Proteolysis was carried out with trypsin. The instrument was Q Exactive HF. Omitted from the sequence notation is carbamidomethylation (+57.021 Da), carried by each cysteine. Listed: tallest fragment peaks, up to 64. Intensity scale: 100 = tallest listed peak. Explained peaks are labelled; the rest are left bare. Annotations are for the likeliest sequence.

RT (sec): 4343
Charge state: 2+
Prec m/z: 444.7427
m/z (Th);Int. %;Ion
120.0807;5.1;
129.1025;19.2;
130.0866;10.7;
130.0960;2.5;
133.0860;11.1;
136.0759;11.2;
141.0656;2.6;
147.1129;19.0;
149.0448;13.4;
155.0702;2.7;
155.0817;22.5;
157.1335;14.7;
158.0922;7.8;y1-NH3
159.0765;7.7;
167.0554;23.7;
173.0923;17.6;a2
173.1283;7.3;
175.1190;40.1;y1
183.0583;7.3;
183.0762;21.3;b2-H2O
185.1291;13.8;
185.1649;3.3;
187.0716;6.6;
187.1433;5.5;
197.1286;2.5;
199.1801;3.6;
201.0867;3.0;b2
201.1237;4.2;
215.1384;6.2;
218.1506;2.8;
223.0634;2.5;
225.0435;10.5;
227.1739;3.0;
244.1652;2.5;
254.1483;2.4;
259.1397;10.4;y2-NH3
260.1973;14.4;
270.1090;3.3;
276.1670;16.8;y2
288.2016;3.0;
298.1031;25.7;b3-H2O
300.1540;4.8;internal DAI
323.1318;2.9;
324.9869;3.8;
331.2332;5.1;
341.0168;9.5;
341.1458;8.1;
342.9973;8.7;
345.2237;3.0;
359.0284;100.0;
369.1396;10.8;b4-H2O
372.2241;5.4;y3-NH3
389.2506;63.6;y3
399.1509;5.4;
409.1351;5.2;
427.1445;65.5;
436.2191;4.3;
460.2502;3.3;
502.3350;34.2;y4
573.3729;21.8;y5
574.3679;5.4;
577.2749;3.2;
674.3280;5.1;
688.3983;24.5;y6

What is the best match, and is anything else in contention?
EADAILTR, probability 0.99

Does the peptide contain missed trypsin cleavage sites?
There are none.

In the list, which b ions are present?
b2.

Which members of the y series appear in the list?
y1, y2, y3, y4, y5 and y6.